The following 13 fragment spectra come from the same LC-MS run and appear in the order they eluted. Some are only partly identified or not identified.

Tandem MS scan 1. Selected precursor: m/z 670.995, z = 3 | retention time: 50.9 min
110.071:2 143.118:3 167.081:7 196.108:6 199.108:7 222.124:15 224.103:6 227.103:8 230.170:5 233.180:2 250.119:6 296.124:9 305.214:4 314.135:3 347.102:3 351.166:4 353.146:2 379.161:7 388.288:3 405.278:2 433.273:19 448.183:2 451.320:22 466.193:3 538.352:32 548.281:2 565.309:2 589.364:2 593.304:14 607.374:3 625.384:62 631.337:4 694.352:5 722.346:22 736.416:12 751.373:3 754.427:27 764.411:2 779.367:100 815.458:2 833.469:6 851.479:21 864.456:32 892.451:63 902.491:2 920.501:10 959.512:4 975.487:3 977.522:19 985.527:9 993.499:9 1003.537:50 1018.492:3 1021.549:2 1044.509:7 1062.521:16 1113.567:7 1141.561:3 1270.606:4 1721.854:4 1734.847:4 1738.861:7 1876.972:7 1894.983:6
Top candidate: not identified

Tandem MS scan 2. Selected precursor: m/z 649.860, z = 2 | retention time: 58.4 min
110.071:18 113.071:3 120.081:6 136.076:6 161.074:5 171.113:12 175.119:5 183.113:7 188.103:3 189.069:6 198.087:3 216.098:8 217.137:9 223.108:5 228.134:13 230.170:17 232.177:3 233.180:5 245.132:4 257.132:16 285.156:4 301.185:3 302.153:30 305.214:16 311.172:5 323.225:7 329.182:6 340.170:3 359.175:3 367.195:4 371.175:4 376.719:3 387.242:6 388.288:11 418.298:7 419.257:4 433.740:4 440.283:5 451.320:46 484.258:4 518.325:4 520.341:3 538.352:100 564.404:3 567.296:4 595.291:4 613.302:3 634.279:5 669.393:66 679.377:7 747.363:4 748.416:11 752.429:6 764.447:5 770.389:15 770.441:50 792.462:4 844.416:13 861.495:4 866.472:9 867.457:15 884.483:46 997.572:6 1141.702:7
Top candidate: no peptide assigned

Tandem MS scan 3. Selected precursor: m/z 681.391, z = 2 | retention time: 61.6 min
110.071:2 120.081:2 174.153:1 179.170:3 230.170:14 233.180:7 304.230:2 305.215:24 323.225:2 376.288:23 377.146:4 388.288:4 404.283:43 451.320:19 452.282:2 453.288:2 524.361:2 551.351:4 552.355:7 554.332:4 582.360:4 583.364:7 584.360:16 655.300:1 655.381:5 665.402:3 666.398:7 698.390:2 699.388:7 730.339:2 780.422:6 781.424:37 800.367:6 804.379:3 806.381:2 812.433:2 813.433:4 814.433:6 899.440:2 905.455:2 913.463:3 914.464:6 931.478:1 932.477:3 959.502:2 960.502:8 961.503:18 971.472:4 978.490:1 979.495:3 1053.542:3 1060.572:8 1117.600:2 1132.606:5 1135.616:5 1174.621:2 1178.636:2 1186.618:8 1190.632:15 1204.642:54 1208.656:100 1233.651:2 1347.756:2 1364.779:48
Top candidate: unknown

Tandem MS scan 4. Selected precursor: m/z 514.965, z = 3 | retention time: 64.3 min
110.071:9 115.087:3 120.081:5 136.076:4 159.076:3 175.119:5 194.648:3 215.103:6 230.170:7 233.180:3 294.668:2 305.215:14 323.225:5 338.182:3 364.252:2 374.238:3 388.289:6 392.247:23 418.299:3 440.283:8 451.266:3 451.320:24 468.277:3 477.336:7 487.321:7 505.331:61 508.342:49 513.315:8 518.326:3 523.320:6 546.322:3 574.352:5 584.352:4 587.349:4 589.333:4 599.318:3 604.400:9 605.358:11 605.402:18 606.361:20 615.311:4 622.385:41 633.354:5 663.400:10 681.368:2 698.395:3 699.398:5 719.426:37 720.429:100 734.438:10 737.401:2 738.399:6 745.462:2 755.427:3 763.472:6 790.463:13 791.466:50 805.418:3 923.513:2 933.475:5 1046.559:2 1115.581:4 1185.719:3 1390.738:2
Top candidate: (tmtpro)-LSVDC(cam)VNK(tmtpro)
P(correct): 60%
Other candidates: something unlisted, probability 40%
Fragment annotation: 305.215 = whole tag; 418.299 = b1+; 451.320 = y1+; 477.336 = a2+; 487.321 = b2-H2O+; 505.331 = b2+; 604.400 = b3+; 719.426 = b4+

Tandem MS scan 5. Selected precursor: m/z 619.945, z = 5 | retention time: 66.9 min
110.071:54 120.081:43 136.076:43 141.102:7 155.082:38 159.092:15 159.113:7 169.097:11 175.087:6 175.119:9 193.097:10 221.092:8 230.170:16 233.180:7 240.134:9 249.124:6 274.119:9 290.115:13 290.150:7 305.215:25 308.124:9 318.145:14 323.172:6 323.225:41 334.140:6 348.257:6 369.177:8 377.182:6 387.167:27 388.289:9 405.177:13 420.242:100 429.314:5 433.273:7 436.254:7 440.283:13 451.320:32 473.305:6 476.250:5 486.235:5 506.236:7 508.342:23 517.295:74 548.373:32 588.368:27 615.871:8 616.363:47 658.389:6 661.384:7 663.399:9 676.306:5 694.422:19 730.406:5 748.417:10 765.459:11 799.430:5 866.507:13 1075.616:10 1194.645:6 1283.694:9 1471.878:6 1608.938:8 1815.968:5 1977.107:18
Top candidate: no reliable match

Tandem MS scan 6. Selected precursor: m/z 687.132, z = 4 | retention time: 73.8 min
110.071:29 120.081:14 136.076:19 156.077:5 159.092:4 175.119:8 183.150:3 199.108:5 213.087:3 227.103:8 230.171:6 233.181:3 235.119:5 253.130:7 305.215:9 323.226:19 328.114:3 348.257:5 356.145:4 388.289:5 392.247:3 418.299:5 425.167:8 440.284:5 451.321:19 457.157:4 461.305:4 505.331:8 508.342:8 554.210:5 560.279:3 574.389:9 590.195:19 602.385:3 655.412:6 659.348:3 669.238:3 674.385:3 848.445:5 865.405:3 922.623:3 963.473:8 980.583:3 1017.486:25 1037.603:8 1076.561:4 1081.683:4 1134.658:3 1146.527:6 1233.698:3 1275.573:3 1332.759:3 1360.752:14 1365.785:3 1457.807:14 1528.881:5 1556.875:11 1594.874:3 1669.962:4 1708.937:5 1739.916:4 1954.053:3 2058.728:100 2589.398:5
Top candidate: no peptide assigned

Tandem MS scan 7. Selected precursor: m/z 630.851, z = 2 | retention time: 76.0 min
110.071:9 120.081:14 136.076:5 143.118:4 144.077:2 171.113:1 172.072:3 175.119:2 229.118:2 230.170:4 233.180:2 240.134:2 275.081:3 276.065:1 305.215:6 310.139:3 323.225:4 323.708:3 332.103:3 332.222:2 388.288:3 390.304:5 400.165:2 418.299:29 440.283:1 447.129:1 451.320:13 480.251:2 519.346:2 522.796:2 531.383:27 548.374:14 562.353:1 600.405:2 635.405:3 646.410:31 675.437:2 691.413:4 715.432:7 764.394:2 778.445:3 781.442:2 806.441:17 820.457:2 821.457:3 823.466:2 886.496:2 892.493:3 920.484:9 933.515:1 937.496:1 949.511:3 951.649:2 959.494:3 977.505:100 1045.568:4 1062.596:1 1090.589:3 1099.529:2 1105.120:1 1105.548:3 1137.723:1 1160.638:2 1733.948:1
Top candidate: unassigned

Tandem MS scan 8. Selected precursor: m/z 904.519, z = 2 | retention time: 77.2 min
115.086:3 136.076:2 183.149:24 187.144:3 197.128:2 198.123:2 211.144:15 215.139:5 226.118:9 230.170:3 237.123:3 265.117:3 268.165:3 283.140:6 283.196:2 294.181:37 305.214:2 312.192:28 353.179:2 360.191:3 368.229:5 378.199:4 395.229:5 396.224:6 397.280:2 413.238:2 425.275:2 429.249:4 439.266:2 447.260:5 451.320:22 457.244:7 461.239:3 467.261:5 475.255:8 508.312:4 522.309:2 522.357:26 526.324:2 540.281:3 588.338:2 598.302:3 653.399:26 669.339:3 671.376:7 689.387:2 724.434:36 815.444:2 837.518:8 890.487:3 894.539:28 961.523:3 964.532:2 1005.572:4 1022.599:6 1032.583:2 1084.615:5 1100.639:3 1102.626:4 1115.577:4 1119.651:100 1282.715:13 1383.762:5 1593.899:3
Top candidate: no peptide assigned

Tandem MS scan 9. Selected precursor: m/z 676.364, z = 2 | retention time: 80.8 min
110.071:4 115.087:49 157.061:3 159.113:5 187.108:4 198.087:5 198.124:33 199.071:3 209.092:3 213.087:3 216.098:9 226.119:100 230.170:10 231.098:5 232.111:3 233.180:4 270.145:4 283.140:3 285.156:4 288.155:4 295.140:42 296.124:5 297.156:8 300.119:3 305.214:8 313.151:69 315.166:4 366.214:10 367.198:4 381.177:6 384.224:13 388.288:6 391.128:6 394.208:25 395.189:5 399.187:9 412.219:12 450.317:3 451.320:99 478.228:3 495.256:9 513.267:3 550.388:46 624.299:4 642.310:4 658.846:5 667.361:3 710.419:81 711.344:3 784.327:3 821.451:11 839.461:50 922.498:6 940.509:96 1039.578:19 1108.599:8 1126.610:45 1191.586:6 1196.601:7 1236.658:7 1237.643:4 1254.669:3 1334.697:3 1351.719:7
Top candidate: not identified

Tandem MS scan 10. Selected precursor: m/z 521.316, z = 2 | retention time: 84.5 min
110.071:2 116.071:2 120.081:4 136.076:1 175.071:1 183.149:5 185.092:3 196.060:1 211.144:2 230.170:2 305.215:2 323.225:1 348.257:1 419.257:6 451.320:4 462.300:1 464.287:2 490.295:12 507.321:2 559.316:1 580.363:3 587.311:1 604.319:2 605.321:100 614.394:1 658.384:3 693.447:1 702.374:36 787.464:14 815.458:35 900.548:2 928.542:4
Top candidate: no confident match

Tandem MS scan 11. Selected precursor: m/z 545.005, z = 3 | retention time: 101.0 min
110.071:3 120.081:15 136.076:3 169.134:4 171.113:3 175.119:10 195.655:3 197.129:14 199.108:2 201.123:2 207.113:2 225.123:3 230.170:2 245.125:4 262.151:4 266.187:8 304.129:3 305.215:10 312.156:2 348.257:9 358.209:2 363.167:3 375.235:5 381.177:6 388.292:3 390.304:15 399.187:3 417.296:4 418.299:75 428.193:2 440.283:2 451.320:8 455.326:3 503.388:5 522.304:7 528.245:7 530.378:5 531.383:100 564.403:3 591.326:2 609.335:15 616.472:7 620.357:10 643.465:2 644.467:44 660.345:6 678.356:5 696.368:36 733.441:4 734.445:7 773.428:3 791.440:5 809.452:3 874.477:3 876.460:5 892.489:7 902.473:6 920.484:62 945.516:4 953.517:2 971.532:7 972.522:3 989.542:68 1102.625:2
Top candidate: no confident match

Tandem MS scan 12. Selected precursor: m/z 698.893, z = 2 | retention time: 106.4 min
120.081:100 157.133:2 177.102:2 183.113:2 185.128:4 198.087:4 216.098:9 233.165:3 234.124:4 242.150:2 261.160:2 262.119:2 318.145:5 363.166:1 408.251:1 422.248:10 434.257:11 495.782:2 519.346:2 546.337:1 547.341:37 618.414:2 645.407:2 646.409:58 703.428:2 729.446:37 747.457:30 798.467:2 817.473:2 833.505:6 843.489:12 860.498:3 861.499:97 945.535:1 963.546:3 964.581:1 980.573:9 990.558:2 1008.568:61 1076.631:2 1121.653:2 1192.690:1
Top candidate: no confident match

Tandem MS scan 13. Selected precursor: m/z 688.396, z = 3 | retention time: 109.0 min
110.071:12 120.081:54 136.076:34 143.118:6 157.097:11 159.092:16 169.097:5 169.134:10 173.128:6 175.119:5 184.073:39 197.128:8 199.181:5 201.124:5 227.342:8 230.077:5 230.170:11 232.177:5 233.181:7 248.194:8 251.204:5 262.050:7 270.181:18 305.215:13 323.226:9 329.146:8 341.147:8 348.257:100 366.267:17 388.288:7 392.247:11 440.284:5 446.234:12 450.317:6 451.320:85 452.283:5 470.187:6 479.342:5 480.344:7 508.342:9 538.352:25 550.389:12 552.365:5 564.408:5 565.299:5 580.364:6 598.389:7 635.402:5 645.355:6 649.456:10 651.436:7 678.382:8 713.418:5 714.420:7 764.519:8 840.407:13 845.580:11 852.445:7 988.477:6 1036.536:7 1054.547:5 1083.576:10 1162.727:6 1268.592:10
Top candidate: unidentified

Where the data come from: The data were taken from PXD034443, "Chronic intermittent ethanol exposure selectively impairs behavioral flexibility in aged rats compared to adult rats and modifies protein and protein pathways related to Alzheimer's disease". The specimen is from Rattus norvegicus. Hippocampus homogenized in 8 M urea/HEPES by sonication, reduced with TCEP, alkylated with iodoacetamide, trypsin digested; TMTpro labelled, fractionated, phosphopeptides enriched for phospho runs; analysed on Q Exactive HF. Sample conditions: material: hippocampus; time: young adult (8 weeks old at start); tmt mix: ethanol gavage and water gavage rats; fraction: 10. Digestion: trypsin. Measurements were performed with Q Exactive HF as the instrument.